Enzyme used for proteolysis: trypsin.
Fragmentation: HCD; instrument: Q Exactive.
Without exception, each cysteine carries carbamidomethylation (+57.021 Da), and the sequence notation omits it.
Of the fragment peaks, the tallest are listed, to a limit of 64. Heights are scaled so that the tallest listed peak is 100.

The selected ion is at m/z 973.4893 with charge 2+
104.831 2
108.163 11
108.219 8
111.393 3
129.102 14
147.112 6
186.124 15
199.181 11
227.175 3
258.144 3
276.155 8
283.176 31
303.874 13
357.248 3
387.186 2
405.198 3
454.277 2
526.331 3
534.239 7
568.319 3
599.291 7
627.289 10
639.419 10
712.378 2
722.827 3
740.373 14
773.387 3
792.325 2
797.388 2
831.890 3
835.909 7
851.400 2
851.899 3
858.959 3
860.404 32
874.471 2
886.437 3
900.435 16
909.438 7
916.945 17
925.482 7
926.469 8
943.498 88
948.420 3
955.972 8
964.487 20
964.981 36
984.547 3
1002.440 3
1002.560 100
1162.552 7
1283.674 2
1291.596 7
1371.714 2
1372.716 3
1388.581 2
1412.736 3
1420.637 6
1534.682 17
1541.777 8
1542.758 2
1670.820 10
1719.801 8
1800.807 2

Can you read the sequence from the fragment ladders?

The precursor sits at m/z 973.4893 with charge 2+, so the neutral mass is 1944.964 Da.

y-ion series, C-terminus onward, starting at 19.018 (water plus a proton):
y1 147.112: +128.094 = K
y2 276.155: +129.043 = E
y3 405.198: +129.043 = E
y4 534.239: +129.041 = E
y6 792.325: +258.086 = possibly E + E
y7 948.420: +156.095 = R
y9 1162.552: +214.132 = a mass that would fit L/I + T
y10 1291.596: +129.044 = E
y11 1420.637: +129.041 = E
y12 1534.682: +114.045 = N
y14 1719.801: +185.119 = a mass that would fit G + K
Step from the final y ion to the whole peptide (MH+): 226.17 = possibly L/I + L/I

In the b series, reading runs from the N-terminus and begins at a proton (1.007):
b2 227.175: +226.168 = possibly L/I + L/I
b(n) 526.331: +299.156 = a mass that would fit L/I + W
b(n) 1412.736: +886.405 = residues not identified by this step
b(n) 1541.777: +129.041 = E
b(n) 1670.820: +129.043 = E
Whole peptide (MH+, less water) minus the last b ion: 257.14 = a mass that would fit E + K, or R + T

That gives (226.168 Da)(185.119 Da)NEE(214.132 Da)R(258.086 Da)EEEK; these steps do not settle the rest.

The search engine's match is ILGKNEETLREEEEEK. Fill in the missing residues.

226.168 = IL (calculated 226.168)
185.119 = GK (calculated 185.116)
214.132 = TL (calculated 214.132)
258.086 = EE (calculated 258.085)
Whole peptide: calculated 1944.964 Da, measured 1944.964.

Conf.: very high
Ions assigned: {"129.102": "y_1-H2O", "147.112": "y_1", "199.181": "a_2", "227.175": "b_2", "258.144": "y_2-H2O", "276.155": "y_2", "387.186": "y_3-H2O", "405.198": "y_3", "526.331": "b_5", "534.239": "y_4", "792.325": "y_6", "831.890": "y_13²⁺", "835.909": "b_14²⁺", "851.400": "y_14-H2O²⁺", "851.899": "y_14-NH3²⁺", "860.404": "y_14²⁺", "900.435": "b_15²⁺", "916.945": "y_15²⁺", "948.420": "y_7", "964.487": "p-H2O²⁺", "964.981": "p-NH3²⁺", "1162.552": "y_9", "1291.596": "y_10", "1412.736": "b_12", "1420.637": "y_11", "1534.682": "y_12", "1541.777": "b_13", "1670.820": "b_14", "1719.801": "y_14"}